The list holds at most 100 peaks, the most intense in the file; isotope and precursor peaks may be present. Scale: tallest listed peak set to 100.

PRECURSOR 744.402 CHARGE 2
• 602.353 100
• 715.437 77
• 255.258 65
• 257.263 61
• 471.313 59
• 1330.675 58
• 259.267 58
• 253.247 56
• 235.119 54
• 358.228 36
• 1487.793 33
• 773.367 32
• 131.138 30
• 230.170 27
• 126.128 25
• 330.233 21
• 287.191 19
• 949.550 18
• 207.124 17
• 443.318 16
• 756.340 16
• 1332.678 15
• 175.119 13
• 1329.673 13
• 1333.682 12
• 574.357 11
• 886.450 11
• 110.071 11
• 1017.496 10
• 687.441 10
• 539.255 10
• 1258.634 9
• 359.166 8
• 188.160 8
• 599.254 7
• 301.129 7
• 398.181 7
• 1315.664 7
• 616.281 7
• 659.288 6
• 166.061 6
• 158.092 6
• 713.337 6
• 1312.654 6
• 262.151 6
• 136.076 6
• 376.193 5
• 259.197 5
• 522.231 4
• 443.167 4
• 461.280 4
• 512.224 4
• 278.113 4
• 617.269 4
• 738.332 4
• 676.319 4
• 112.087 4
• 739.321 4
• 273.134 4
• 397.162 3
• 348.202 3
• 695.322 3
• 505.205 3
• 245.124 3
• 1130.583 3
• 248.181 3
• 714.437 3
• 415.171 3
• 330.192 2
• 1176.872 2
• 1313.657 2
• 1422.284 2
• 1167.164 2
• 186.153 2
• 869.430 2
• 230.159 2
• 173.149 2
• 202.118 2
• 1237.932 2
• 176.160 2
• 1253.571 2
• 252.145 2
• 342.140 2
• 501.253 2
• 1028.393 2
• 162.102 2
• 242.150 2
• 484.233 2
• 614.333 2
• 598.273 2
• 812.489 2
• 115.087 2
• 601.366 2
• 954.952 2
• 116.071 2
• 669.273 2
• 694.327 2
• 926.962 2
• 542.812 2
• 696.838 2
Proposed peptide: [TMT6plex]-GALMLPHYNSR 99%
Mods: a TMT 6/10/11-plex tag on the N-terminus; Formula: C63[13C]4H107N18[15N]O17S; Measured neutral mass: 1486.789 Da
Peak assignments: b4 602.353, b5 715.437, b3 471.313, internal PH 235.119, b2 358.228, precursor 1487.793, y6 773.367, tag reporter 131.138, cleaved tag 230.170, tag reporter 126.128, a2 330.233, b1 287.191, b7 949.550, internal PH-CO 207.124, a3 443.318, y6-NH3 756.340, y1 175.119, a4 574.357, y7 886.450, H immonium 110.071, y8 1017.496, a5 687.441, y4 539.255, y3-NH3 359.166, internal PHYNS 599.254, internal HY 301.129, internal PHY 398.181, y5-NH3 659.288, y1-NH3 158.092, y2 262.151, Y immonium 136.076, y3 376.193, a1 259.197, y4-NH3 522.231, internal PHYN 512.224, internal YN 278.113, y5 676.319, R-NH3 immonium 112.087, internal HY-CO 273.134, internal LPH 348.202, y2-NH3 245.124, y9 1130.583, internal HYN 415.171, y7-NH3 869.430, b6 812.489

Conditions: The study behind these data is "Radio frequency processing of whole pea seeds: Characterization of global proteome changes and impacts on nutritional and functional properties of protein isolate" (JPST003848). Organism: Lathyrus oleraceus subsp. oleraceus. Sample details: material: seed protein isolate. Proteins were cut into peptides with trypsin. The instrument was Q Exactive.